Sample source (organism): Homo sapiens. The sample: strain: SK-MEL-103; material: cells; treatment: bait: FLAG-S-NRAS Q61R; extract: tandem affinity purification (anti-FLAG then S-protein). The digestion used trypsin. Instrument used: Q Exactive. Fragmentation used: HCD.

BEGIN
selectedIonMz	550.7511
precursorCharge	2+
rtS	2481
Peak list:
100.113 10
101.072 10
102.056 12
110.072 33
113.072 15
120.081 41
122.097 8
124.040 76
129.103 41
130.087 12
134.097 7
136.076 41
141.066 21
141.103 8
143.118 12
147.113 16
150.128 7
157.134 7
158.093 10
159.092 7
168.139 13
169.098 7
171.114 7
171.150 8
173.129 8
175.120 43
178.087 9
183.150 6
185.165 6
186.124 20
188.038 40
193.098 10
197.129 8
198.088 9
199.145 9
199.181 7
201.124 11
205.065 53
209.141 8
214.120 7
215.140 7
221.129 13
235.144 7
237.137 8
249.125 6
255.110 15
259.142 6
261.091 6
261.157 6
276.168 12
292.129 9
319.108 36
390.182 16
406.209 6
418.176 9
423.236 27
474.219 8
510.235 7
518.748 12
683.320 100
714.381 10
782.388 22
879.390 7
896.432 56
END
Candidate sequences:
1. GM[Oxidation]NVMEFTR [very strong]
Modified residues: oxidation on M2 | Formula: C45H73N13O15S2 | Calculated mass: 1099.4791 Da | Precursor mass error: +7.8 ppm | From protein: Myosin-10 (MYH10, P35580) | Location: 386-394 | Organism: Homo sapiens | Observed mass: 1099.488 Da | Peptide ends: one end was not made by the enzyme | Residues the ladder does not order: G1-M2, M5-E6
Ions assigned:
m/z 683.320: y5
m/z 896.432: y7
m/z 205.065: b2
m/z 175.120: y1
m/z 120.081: F immonium
m/z 319.108: b3
m/z 423.236: y3
m/z 782.388: y6
m/z 141.066: b2-CH4SO
m/z 390.182: a4
m/z 255.110: b3-CH4SO
m/z 102.056: E immonium
m/z 518.748: prec-CH4SO++
m/z 276.168: y2
m/z 158.093: y1-NH3
m/z 418.176: b4
m/z 406.209: y3-NH3
m/z 259.142: y2-NH3